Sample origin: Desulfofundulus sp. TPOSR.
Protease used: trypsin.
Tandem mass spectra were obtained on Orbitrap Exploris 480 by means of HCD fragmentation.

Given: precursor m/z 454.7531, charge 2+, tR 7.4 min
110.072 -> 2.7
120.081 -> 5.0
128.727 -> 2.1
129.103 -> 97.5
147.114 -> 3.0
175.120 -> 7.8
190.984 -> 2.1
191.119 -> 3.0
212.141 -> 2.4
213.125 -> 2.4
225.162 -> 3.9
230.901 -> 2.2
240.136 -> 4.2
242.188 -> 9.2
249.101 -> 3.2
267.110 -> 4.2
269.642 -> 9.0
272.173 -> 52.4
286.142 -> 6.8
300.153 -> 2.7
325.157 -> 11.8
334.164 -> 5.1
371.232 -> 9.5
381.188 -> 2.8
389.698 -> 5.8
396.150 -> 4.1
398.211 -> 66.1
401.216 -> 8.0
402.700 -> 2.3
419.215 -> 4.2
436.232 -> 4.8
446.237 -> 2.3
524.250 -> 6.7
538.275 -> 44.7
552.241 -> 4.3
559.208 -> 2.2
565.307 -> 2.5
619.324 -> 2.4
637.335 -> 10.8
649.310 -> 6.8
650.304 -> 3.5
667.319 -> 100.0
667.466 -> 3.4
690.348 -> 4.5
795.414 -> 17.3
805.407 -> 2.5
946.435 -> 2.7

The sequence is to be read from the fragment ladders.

For the precursor at m/z 454.7531 in charge state 2+, the neutral mass is 907.492 Da.

y-ion ladder, read starting at the C-terminus, from H2O plus a proton (19.018):
y1 175.120: +156.102 = R
y2 272.173: +97.053 = P
y3 401.216: +129.043 = E
y4 538.275: +137.059 = H
y5 667.319: +129.044 = E
y6 795.414: +128.095 = K
Subtract the last y ion from the whole peptide (MH+): 113.08 = L/I

b-ion series, N-terminus onward, starting at 1.007 (a proton):
b2 242.188: +241.181 = a gap that fits K + L/I (order open)
b3 371.232: +129.044 = E
b5 637.335: +266.103 = a gap that fits E + H (order open)
Step from the last b ion to MH+ less water: 253.15 = a gap that fits P + R (order open)

IKEHEPR, calculated mass 907.488 Da, is the peptide that was matched. The ladders do not distinguish L from I.

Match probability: 0.99
Marked peaks:
* 110.072 = immonium H
* 175.120 = y1
* 225.162 = b2-NH3
* 242.188 = b2
* 249.101 = int EH-H2O
* 267.110 = int EH
* 269.642 = y4^2+
* 272.173 = y2
* 325.157 = y5-H2O^2+
* 334.164 = y5^2+
* 371.232 = b3
* 389.698 = y6-NH3^2+
* 398.211 = y6^2+
* 401.216 = y3
* 446.237 = precursor-NH3^2+
* 524.250 = int KEHE
* 538.275 = y4
* 619.324 = b5-H2O
* 637.335 = b5
* 649.310 = y5-H2O
* 667.319 = y5
* 795.414 = y6